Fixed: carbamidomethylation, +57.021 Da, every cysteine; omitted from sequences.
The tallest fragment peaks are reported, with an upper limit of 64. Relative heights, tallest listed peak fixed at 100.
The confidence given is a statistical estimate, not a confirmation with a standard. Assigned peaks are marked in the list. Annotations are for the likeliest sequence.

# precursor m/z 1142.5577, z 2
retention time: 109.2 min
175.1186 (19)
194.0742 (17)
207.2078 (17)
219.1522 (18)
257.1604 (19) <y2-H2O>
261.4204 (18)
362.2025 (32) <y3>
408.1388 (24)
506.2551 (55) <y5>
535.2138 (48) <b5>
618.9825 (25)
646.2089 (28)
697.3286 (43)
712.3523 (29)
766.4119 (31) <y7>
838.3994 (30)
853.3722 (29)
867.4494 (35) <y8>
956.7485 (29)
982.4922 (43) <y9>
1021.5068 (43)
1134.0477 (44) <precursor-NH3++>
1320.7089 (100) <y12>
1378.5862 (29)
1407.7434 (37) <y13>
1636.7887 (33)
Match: GAENYLDNSPLKDTFLGSSQK
How sure: 90%
Could also be: -
Molecular formula: C99H154N26O36; Theoretical neutral mass: 2283.1019 Da; Precursor mass error: -0.5 ppm; Bond coverage: 8 of 20; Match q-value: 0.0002; Source protein: Cytochrome P450 (MEDL_14153, A0A8S3QR26); Location: 94-114; Protein's organism: Mytilus edulis

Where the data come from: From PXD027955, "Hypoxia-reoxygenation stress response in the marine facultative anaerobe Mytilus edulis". This one is from Mytilus edulis. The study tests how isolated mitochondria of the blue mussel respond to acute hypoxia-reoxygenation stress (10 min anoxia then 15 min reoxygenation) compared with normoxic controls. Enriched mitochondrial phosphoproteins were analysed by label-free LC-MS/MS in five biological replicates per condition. Sample conditions: material: digestive gland mitochondria; extract: phosphoprotein enrichment; treatment: hypoxia-reoxygenation (10 min anoxia, 15 min reoxygenation). Protein cleavage by trypsin. Measurements were performed with Q Exactive as the instrument.